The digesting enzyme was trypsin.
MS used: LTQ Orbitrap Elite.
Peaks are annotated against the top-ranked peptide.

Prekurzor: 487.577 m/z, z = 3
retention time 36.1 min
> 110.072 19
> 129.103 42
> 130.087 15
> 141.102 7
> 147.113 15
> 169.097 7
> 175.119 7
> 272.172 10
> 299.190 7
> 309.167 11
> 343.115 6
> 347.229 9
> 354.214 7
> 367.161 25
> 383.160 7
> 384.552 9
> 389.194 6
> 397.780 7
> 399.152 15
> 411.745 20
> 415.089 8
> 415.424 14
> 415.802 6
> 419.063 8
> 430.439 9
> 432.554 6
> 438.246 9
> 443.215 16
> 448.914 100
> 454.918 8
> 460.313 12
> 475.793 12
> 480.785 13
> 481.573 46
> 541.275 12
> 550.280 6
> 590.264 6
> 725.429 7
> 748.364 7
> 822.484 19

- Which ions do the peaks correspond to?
  147.113  y1
347.229  y3
460.313  y4
299.190  y5++
725.429  y7
822.484  y8
411.745  y8++
475.793  y9++
129.103  y1-H2O
130.087  y1-NH3
354.214  y7-H2O++
454.918  prec-H3PO4+++
481.573  prec-H2O+++
110.072  imm H

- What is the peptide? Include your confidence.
  EDS[Phospho]VKPGAHLTVK (very strong)

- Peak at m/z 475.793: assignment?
  The ion y9++ accounts for m/z 475.793: the last 9 residues (KPGAHLTVK), charge 2+.

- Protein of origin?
  Heterogeneous nuclear ribonucleoprotein A3 (Hnrnpa3, Q8BG05), residues 114 to 126; the same sequence is also encoded elsewhere (other genes: 1).